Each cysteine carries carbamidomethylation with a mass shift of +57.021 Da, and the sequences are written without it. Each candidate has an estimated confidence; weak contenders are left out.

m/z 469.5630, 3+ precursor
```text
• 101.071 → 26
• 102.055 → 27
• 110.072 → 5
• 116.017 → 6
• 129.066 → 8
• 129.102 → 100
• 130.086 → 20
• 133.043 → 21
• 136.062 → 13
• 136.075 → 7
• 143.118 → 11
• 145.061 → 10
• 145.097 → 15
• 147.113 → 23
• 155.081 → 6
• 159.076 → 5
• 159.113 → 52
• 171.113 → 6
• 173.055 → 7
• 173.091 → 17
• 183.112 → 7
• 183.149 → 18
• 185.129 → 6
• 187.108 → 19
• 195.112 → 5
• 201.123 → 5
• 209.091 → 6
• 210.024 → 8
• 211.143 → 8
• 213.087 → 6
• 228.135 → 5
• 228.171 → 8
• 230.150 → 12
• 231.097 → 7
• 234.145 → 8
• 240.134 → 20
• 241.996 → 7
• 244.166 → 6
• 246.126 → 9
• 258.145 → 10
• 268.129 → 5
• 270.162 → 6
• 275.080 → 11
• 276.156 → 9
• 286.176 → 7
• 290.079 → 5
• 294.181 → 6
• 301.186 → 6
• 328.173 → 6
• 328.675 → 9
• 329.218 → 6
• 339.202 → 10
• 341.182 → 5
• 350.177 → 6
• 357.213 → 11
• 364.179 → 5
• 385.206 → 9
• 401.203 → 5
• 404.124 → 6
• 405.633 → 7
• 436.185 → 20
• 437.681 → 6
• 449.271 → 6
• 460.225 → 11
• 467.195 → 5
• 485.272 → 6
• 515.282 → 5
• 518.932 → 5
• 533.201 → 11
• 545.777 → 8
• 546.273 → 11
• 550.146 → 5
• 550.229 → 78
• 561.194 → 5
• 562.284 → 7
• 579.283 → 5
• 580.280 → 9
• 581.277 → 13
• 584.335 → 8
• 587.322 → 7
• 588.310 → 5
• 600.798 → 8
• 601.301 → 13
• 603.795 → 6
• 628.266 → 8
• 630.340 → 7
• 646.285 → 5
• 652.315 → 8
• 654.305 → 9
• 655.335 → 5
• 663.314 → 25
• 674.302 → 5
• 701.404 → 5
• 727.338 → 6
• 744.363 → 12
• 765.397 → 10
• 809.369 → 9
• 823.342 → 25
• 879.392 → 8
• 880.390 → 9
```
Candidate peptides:
* VKEVQCINCEK | 0.99
Mods: only the fixed ones; Chemical formula: C57H99N17O20S2; Mass error: -1.6 ppm; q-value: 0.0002; Protein: RING finger and CHY zinc finger domain-containing protein 1 (RCHY1, Q96PM5); Protein positions: 57-67; Residues the ladder does not order: V4-Q5
Marked peaks:
| m/z | ion |
|---|---|
| 101.071 | Q immonium |
| 102.055 | E immonium |
| 129.102 | y1-H2O |
| 130.086 | y1-NH3 |
| 133.043 | C(cam) immonium |
| 147.113 | y1 |
| 211.143 | b2-NH3 |
| 228.171 | b2 |
| 258.145 | y2-H2O |
| 276.156 | y2 |
| 329.218 | a3 |
| 339.202 | b3-H2O |
| 357.213 | b3 |
| 364.179 | b6-NH3++ |
| 404.124 | internal NCE |
| 436.185 | y3 |
| 467.195 | y7-H2O++ |
| 485.272 | internal KEVQ |
| 533.201 | y4-NH3 |
| 550.229 | y4 |
| 584.335 | b5 |
| 646.285 | y5-NH3 |
| 654.305 | y10++ |
| 663.314 | y5 |
| 727.338 | b6-NH3 |
| 744.363 | b6 |
| 823.342 | y6 |

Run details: Sample from Homo sapiens. Proteolysis was carried out with trypsin. Peptides were fragmented with HCD.